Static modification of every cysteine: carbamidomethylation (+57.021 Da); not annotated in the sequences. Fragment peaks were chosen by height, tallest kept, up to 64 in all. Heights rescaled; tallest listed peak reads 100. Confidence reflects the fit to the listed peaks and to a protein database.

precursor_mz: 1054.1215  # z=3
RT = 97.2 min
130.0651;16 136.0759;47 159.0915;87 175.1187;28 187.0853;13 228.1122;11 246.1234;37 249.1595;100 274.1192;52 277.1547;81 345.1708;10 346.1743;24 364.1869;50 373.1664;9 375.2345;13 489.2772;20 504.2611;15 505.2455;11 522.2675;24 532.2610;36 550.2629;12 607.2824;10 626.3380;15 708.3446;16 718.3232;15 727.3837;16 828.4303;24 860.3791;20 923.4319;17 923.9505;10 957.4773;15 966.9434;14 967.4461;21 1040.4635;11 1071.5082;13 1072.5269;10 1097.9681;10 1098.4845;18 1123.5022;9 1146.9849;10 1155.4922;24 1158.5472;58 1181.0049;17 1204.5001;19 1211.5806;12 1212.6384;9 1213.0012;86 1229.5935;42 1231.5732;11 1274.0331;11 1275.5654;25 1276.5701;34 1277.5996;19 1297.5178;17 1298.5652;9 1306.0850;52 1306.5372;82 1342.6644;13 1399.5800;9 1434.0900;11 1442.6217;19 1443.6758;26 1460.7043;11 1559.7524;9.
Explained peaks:
- y1, 175.12
- y3, 375.23
- y4, 489.28
- y5, 626.34
- y6, 727.38
- y7, 828.43
- y8, 957.48
- y9, 1071.51
- y10, 1158.55
- y11, 1229.59
- y12, 1342.66
- y17^2+, 923.43
- y18^2+, 966.94
- y19^2+, 1040.46
- y20^2+, 1097.97
- y21^2+, 1155.49
- y22^2+, 1213.00
- b2, 277.15
- b3, 364.19
- b4, 550.26
- y11-18, 1211.58
- y21-17^2+, 1146.98
- y22-64^2+, 1181.00
- y22-17^2+, 1204.50
- y23-17^2+, 1297.52
- y25-17^2+, 1434.09
- b3-18, 346.17
- b4-18, 532.26
- b5-18, 718.32
- a2, 249.16
- a4, 522.27
- int SW-28, 246.12
- int SW, 274.12
- int WW-28, 345.17
- int WW, 373.17
- imm. Y, 136.08
- imm. W, 159.09
- y18^2+ isotope, 967.45
Best match: LYSWWDDDM[Oxidation]SGETDTLASNETTHNSIR
Conf.: confident
Molecular formula: C133H194N36O52S; Theoretical neutral mass: 3159.3364 Da; Error: +2.0 ppm; Explained intensity: 70%; Bond coverage: 20 of 26; Observed mass: 3159.343 Da; Order not shown by the fragments: L1-Y2, G11-T15, S25-I26

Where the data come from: The protease used was trypsin. Mass spectrometer Orbitrap Exploris 480, fragmentation HCD.